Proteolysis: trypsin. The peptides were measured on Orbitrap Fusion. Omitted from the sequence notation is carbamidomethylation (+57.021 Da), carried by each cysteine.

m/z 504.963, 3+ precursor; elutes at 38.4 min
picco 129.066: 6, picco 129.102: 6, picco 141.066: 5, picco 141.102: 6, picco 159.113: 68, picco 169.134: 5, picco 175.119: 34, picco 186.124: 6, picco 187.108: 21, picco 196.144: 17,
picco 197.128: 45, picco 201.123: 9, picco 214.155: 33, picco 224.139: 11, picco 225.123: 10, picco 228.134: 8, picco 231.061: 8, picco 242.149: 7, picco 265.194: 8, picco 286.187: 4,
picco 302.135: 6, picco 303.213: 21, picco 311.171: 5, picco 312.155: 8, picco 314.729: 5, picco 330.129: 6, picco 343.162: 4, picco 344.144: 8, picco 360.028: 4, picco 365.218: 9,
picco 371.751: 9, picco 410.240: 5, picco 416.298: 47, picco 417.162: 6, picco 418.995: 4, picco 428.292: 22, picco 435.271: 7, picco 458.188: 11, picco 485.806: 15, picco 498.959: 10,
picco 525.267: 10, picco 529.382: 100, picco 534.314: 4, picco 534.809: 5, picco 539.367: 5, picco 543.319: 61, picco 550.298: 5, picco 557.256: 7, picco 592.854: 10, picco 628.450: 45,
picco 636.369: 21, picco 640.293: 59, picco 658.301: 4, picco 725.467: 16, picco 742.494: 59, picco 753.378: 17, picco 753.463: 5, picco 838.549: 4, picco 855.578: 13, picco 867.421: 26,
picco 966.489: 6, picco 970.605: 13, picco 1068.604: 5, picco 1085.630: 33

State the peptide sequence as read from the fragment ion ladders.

With m/z 504.963 and charge 3+, the precursor has a neutral mass of 1511.867 Da.

In the y series, reading runs from the C-terminus and begins at water plus a proton (19.018):
y1 175.119: +156.101 = R
y2 303.213: +128.094 = K
y3 416.298: +113.085 = L/I
y4 529.382: +113.084 = L/I
y5 628.450: +99.068 = V
y6 742.494: +114.044 = N
y7 855.578: +113.084 = L/I
y8 970.605: +115.027 = D
y9 1085.630: +115.025 = D
The whole peptide (MH+) lies 427.24 above the last y ion, matching a gap (residues unknown)

Beginning at a proton (1.007), read the b ions from the N-terminus:
b2 242.149: +241.142 = a gap that may be L/I + Q (this step gives no order)
b(n) 658.301: +416.152 = a gap (residues unknown)

Between the cleavages of b 242.149 and y 1085.630, by the precursor mass: 186.10 = a gap that may be S + V (this step gives no order)

What the steps support is (241.142 Da)(186.10 Da)DDLNVLLKR; they leave the rest open. Each L may be isoleucine.

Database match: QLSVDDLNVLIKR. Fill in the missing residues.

241.142 = QL (calculated 241.143)
186.10 = SV (calculated 186.100)
Calculated mass 1511.867 Da; observed 1511.867 Da.

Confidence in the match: 0.99
Marked peaks:
y1	175.119
y2	303.213
y3	416.298
y4	529.382
y4(2+)	265.194
y5	628.450
y5(2+)	314.729
y6	742.494
y6(2+)	371.751
y7	855.578
y7(2+)	428.292
y8	970.605
y8(2+)	485.806
y9	1085.630
y9(2+)	543.319
y10(2+)	592.854
y11(2+)	636.369
b2	242.149
b6	658.301
y2-NH3	286.187
y6-NH3	725.467
y7-NH3	838.549
y9-NH3	1068.604
y9-H2O(2+)	534.314
y9-NH3(2+)	534.809
b2-H2O	224.139
b2-NH3	225.123
b3-H2O	311.171
b3-NH3	312.155
b4-H2O	410.240
b5-H2O	525.267
b6-H2O	640.293
b7-H2O	753.378
b8-H2O	867.421
b9-H2O	966.489
a2	214.155
p-H2O(3+)	498.959
SV-CO internal	159.113
SV internal	187.108
LS internal	201.123
LN internal	228.134
DD internal	231.061
SVD internal	302.135
VDD internal	330.129
DLN internal	343.162
DDL internal	344.144
SVDD internal	417.162
DDLN internal	458.188